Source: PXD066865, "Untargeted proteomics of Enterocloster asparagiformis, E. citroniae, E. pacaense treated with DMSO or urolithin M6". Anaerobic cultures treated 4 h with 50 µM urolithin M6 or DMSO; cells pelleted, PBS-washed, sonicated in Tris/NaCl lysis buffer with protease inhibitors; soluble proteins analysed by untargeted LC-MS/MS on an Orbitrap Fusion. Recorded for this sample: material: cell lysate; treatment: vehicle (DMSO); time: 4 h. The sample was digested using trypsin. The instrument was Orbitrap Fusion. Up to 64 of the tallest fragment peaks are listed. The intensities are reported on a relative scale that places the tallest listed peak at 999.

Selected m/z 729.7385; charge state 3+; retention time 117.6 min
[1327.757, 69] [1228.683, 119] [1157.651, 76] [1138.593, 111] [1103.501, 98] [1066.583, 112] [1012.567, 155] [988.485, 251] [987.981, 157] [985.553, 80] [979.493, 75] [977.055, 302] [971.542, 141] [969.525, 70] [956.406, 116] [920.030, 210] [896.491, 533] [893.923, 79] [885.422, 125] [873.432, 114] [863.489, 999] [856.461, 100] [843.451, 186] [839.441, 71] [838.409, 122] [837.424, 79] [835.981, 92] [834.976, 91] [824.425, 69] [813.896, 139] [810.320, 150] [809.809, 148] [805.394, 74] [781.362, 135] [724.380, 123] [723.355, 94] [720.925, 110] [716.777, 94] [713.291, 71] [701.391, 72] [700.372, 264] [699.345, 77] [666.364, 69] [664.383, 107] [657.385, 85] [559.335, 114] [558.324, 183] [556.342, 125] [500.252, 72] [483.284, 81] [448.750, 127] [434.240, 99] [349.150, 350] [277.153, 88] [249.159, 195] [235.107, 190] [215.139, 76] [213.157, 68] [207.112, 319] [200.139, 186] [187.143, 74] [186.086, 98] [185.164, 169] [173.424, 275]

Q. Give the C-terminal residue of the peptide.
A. Lysine, i.e. K.

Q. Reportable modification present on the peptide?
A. No, none.

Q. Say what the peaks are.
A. 207.112: a2+, 235.107: b2+, 349.150: b3+, 556.342: y6+, 657.385: y7+, 664.383: y14++, 720.925: y15++, 834.976: y17++, 843.451: y9+, 856.461: b17-NH3++, 863.489: y18++, 920.030: y19++, 971.542: y10+, 977.055: y20++, 1012.567: y21++, 1157.651: y12+, 1228.683: y13+, 1327.757: y14+

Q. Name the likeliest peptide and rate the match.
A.
1) YANIGDIIVASVKDATPGGVVK - 99%

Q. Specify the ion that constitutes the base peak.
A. It is y18++ at m/z 863.489: the last 18 residues (GDIIVASVKDATPGGVVK), charge 2+.